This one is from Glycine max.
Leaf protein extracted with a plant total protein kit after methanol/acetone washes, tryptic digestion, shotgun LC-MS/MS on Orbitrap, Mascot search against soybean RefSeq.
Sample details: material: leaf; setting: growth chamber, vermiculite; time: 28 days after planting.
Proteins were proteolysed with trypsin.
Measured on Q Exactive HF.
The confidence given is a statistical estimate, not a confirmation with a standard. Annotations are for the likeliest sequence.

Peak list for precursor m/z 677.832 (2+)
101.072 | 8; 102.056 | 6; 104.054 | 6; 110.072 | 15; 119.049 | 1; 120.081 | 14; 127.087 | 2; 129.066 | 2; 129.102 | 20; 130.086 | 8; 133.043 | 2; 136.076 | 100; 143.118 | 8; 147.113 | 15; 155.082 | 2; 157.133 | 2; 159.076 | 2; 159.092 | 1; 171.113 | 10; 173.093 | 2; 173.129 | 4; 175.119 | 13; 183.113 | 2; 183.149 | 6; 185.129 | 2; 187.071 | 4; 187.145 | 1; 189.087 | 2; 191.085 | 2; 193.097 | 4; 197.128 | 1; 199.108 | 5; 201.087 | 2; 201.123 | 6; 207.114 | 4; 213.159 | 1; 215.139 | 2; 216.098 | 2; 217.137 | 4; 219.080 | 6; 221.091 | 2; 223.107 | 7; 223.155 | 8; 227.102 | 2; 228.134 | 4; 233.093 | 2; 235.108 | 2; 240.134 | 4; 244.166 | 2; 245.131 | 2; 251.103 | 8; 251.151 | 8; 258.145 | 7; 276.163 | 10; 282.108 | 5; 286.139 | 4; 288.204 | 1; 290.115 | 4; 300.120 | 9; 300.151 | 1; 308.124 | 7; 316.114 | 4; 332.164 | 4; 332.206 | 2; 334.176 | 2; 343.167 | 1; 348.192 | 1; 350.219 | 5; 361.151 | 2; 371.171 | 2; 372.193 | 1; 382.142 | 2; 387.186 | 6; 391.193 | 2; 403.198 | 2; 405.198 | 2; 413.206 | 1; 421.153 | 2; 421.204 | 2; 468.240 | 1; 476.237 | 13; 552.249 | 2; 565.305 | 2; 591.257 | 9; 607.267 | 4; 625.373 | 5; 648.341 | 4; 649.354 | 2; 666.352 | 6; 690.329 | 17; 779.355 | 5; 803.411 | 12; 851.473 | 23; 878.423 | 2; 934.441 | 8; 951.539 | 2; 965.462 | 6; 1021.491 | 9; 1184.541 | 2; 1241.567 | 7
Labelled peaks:
immonium E	102.056
immonium M	104.054
y1-H2O	129.102
y1-NH3	130.086
immonium Y	136.076
a2	143.118
y1	147.113
internal DA-CO	159.076
b2	171.113
internal AE-CO	173.093
internal DA	187.071
internal SM-CO	191.085
internal GY-CO	193.097
internal AE	201.087
internal IV	213.159
internal MI-CO	217.137
internal SM	219.080
internal GY	221.091
internal YS-CO	223.107
internal YS-H2O	233.093
internal MI	245.131
internal YS	251.103
y2-H2O	258.145
internal VDA	286.139
internal GYS-H2O	290.115
internal GYS	308.124
internal DAE	316.114
internal SMI	332.164
b3	334.176
internal YSM	382.142
y3-H2O	387.186
b4-H2O	403.198
y3	405.198
b4	421.204
y4	476.237
b5	552.249
y5	591.257
y6	690.329
y7	803.411
y8	934.441
y9	1021.491
y10	1184.541
y11	1241.567
Candidate: IGYSMIVDAEEK
P(correct): 0.99
Mods: none | Chemical formula: C59H95N13O21S | Calculated monoisotopic mass: 1353.6486 Da | Cleavages seen: 10 of 11 | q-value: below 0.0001
Probable co-eluting peptide: HIVSQTPSDLVPESHLLR (3+), giving y1 175.119, b2 251.151, y2 288.204, b3 350.219, b5 565.305, y5 625.373, b6 666.352, y7 851.473, b9 965.462